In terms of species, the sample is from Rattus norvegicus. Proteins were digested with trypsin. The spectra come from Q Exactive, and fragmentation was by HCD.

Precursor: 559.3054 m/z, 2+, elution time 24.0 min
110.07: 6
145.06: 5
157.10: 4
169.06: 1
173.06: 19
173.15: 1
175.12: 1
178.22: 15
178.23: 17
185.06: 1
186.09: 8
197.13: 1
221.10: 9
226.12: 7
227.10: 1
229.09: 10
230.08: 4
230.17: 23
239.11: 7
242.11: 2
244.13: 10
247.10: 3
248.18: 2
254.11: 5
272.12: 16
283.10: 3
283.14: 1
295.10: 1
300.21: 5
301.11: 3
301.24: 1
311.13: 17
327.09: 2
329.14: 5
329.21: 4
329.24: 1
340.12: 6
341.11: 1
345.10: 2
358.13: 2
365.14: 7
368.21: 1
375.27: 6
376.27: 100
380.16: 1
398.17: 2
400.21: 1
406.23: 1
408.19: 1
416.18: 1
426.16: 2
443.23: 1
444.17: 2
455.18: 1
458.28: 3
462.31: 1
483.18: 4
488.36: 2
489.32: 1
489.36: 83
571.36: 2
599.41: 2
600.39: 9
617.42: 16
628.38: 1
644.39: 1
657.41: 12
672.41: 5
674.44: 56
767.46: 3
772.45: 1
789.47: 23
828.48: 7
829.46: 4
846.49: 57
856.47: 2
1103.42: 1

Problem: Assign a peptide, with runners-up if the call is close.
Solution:
#1 DGVGDGQLK[TMT6plex]	very strong

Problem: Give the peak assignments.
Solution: 376.27 is y1, 489.36 is y2, 846.49 is y6, 674.44 is y4, 789.47 is y5, 230.17 is cleaved tag, 173.06 is b2, 617.42 is y3, 272.12 is b3, 657.41 is y4-NH3, 244.13 is a3, 600.39 is y3-NH3, 186.09 is int. GQ, 828.48 is y6-H2O, 329.14 is b4, 145.06 is a2, 254.11 is b3-H2O, 329.21 is y4-NH3++, 829.46 is y6-NH3, 483.18 is b6-H2O, 230.08 is int. GDG, 157.10 is int. GV, 301.11 is int. DGQ, 426.16 is b5-H2O, 444.17 is b5, 358.13 is int. GDGQ, 599.41 is y3-H2O, 416.18 is a5